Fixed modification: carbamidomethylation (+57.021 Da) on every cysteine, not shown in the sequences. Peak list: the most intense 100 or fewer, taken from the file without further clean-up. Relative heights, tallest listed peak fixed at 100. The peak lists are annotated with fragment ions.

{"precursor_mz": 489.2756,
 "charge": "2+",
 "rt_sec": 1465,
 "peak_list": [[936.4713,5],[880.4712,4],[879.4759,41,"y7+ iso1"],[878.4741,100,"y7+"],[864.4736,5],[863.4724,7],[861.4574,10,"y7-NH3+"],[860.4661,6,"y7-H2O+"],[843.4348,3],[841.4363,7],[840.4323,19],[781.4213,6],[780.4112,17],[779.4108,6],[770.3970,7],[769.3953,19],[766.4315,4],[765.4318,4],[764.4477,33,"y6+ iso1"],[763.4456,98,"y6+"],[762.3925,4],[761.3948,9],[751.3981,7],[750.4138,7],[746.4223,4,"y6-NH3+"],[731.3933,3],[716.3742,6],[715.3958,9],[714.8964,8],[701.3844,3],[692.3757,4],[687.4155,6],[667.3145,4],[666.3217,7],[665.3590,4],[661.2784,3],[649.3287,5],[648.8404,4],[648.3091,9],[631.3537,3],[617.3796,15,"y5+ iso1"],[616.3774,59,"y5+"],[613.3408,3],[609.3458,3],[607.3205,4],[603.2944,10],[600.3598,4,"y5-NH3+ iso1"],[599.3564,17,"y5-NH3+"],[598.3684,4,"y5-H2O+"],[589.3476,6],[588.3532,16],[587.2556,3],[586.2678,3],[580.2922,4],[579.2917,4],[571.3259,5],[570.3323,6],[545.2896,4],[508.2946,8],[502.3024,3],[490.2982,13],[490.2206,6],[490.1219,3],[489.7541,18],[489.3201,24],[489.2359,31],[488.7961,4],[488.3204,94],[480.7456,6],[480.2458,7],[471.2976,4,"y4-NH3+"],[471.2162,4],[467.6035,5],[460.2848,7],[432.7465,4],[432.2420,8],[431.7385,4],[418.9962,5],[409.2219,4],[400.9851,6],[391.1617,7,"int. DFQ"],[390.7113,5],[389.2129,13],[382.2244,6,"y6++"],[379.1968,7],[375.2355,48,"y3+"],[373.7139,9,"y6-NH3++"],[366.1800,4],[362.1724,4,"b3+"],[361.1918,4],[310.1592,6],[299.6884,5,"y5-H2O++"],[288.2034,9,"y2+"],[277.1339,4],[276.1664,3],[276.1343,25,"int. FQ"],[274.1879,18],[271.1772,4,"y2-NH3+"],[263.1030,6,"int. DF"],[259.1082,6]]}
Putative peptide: VDFQLSIR (confidence 99%)
Mods: none; Molecular formula: C44H72N12O13; Calculated mass: 976.5342 Da; Error: +2.5 ppm; Cleavages seen: 5 of 7; Observed mass: 976.537 Da; Stretches of unproven order: Q4-L5, I7-R8
Likely also present: EVHAAASLVQTLAR [z=3] - 366.18 [b3+], 460.28 [y4+], 579.29 [b6+], 666.32 [b7+], 687.42 [y6+], 779.41 [b8+]

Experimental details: Source species: Myxococcus xanthus. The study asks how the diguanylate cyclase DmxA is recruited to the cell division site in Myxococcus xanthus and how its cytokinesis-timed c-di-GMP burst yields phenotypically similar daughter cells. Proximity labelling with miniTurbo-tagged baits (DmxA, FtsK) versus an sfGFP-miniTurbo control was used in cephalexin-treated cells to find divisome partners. Cells with biotin 100 µM and cephalexin 35 µg/ml for 4 h; RIPA lysis, streptavidin bead enrichment, on-bead trypsin digest, C18 desalting; nanoLC C18 40 min gradient, Orbitrap Exploris 480, data-dependent acquisition. Sample details: material: cells; treatment: biotin 100 µM and cephalexin 35 µg/ml; time: 4 h; medium: 1% CTT liquid medium; extract: streptavidin enrichment of biotinylated proteins, on-bead tryptic digest. Digestion protease: trypsin. The measurements used Orbitrap Exploris 480 as the mass spectrometer and HCD for fragmentation.